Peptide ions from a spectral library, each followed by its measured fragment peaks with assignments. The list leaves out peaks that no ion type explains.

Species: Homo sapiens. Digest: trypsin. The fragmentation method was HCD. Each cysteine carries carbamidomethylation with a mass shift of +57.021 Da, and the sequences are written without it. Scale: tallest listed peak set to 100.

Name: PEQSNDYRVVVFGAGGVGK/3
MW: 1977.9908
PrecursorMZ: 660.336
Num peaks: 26
101.071 21 imm. Q
120.081 49 imm. F
129.102 64 y1-18
130.086 20 y1-17
136.075 20 imm. Y
147.113 33 y1
186.123 20 y2-18
199.107 73 a2
204.134 55 y2
227.102 64 b2
243.109 27 int GAGG
303.203 11 y3
355.160 25 b3
545.253 16 b9^2
594.783 23 b10^2
654.339 15 parent-18^3
654.874 100 y13^2
671.257 20 b6
692.372 26 y8
791.442 17 y9
812.921 46 y16^2
867.951 20 y17-18^2
868.438 34 y17-17^2
876.953 70 y17^2
932.467 15 y18-18^2
941.476 71 y18^2
Match confidence: 99%

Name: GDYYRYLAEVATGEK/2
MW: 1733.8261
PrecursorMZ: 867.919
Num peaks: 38
102.055 16 imm. E
129.102 100 y1-18
130.086 38 y1-17
136.076 33 imm. Y
147.113 72 y1
159.076 11 int TG
258.144 26 y2-18
276.155 21 y2
288.119 8 int TGE
333.176 72 y3
336.118 9 b3
416.214 9 y4-18
434.224 74 y4
505.261 49 y5
566.257 13 b9^2
604.330 25 y6
655.282 10 b5
733.376 9 y7
781.895 71 y13^2
782.393 78 y13^2+i
804.405 17 y8
858.913 24 parent-18^2
859.414 36 parent-17^2
917.494 8 y9
931.432 15 b7
1002.469 20 b8
1080.556 12 y10
1131.510 63 b9
1202.588 10 a10
1230.581 33 b10
1273.615 13 a11
1301.616 36 b11
1374.671 9 a12
1402.667 12 b12
1403.667 15 b12+i
1459.691 10 b13
1588.728 21 b14
1589.730 23 b14+i
Match confidence: 99%

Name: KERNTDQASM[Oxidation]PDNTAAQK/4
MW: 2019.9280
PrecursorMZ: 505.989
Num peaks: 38
101.071 33 imm. Q
129.102 63 y1-18
130.086 26 y1-17
147.112 35 y1
185.092 19 int PD-28
200.102 19 int QA
213.086 86 int PD
216.097 17 int NT
235.074 12 int SM[Oxidation]
240.134 14 b2-18
257.160 27 y2-18
258.145 30 b2
275.171 21 y2
327.129 32 int PDN
346.208 45 y3
364.173 15 b6-17^2
372.685 32 b6^2
414.200 22 y8-17^2
417.245 64 y4
422.708 36 y8^2
428.195 26 b7-17^2
436.713 71 b7^2
463.719 29 b8-17^2
472.231 86 b8^2
515.746 89 b9^2
518.292 46 y5
580.256 28 b10-18^2
580.757 30 b10-17^2
589.266 68 b10^2
614.321 19 y6-18
615.309 29 y6-17
632.336 100 y6
695.310 19 b12^2
747.359 21 y7
826.400 23 y8-18
827.380 26 y8-17
844.415 60 y8
872.412 14 b7
Match confidence: 99%